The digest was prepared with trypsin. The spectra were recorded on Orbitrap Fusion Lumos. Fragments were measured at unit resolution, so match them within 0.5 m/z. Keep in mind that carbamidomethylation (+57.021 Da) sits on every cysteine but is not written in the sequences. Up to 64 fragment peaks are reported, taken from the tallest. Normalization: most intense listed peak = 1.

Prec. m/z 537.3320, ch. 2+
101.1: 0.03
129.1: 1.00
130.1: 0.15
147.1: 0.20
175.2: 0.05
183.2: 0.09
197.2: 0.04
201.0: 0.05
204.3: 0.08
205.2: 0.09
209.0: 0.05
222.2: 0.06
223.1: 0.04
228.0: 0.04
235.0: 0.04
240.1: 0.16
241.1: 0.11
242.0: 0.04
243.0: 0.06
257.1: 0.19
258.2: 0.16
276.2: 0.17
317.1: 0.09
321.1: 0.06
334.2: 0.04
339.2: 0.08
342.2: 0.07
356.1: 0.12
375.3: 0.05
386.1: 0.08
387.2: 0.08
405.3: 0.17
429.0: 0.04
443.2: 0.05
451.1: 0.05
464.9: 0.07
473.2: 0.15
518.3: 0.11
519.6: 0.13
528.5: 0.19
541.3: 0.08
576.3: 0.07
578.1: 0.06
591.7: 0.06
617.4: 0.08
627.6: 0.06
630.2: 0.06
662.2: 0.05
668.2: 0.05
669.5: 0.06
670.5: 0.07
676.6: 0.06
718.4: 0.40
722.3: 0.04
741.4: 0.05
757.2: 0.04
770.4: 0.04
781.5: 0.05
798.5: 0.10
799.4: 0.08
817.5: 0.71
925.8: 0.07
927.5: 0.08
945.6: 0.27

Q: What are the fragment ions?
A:
147.1	y1 +K
276.2	y2 +E
405.3	y3 +E
518.3	y4 +L
617.4	y5 +V
718.4	y6 +T
817.5	y7 +V
945.6	y8 +K
473.2	y8++
257.1	b2 +KK
356.1	b3 +V
669.5	b6 +TVL
798.5	b7 +E
129.1	y1-H2O
240.1	b2-NH3
339.2	b3-NH3
781.5	b7-NH3
101.1	a1
528.5	p-H2O++

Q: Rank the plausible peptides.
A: KKVTVLEEK (prob. 0.99)

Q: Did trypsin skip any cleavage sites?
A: 2 (after K1 and K2).

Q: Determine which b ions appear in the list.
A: b2, b3, b6 and b7.

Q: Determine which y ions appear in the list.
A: y1, y2, y3, y4, y5, y6, y7 and y8.